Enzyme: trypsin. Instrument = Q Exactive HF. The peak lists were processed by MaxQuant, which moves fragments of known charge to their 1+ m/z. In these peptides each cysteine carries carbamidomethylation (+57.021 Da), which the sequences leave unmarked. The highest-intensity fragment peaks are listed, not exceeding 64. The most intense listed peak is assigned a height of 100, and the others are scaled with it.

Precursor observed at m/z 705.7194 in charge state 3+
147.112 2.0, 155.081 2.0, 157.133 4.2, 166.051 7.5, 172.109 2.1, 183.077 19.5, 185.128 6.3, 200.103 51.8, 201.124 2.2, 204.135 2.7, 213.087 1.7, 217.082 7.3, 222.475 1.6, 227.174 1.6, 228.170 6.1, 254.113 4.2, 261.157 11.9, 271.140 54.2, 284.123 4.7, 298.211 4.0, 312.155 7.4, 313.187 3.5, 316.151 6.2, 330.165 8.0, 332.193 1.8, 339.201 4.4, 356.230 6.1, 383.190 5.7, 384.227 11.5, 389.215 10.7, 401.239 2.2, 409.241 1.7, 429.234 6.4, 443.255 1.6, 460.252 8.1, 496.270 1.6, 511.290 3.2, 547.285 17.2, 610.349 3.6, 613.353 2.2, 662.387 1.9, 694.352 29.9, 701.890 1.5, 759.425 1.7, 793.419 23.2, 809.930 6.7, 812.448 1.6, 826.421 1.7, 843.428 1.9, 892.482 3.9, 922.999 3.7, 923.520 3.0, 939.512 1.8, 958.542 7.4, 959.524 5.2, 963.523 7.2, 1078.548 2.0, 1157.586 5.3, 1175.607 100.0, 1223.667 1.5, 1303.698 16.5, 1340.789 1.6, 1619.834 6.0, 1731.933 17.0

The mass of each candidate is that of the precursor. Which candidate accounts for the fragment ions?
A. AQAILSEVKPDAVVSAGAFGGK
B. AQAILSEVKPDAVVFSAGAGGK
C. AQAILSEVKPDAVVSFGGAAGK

Which one? B, AQAILSEVKPDAVVFSAGAGGK. Counting the matched b and y ions gives 20 for A, 24 for B and 20 for C.

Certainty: confident, 99%
Fragment assignments: 147.11 -> y1, 157.13 -> internal AI-CO, 172.11 -> a2, 183.08 -> b2-NH3, 185.13 -> internal AI, 200.10 -> b2, 201.12 -> internal LS, 204.14 -> y2, 213.09 -> internal PD, 217.08 -> internal SE, 227.17 -> internal IL, 228.17 -> internal VK, 254.11 -> b3-NH3, 261.16 -> y3, 271.14 -> b3, 284.12 -> internal PDA, 298.21 -> internal AIL, 312.16 -> internal LSE-H2O, 313.19 -> internal QAI, 316.15 -> internal SEV, 330.17 -> internal LSE, 332.19 -> y4, 356.23 -> a4, 383.19 -> internal PDAV, 384.23 -> b4, 389.22 -> y5, 429.23 -> internal LSEV, 460.25 -> y6, 547.29 -> y7, 694.35 -> y8, 701.89 -> y15 2+, 793.42 -> y9, 809.93 -> y17 2+, 812.45 -> b8, 892.48 -> y10, 923.00 -> y19 2+, 923.52 -> b9-NH3, 958.54 -> y20 2+, 963.52 -> y11, 1078.55 -> y12, 1157.59 -> y13-H2O, 1175.61 -> y13, 1223.67 -> b12, 1303.70 -> y14, 1731.93 -> y18